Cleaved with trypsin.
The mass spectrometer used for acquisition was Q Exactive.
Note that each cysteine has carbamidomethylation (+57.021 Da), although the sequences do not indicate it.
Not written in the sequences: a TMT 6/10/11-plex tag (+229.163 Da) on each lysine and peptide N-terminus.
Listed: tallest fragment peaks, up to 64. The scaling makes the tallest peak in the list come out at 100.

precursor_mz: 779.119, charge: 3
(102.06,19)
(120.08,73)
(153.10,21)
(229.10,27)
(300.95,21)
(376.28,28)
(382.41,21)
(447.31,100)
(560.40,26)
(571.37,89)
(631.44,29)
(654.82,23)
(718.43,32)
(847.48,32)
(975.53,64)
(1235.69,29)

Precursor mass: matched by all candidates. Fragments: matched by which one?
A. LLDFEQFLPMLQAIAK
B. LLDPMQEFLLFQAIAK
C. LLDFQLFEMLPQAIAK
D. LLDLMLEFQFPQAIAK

Choose A, LLDFEQFLPMLQAIAK.

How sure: 99%
Fragment annotation: 102.06: Imm-E, 120.08: Imm-F, 229.10: int. PM, 376.28: y1, 447.31: y2, 560.40: y3, 571.37: b3, 631.44: y4, 718.43: b4, 847.48: b5, 975.53: b6, 1235.69: b8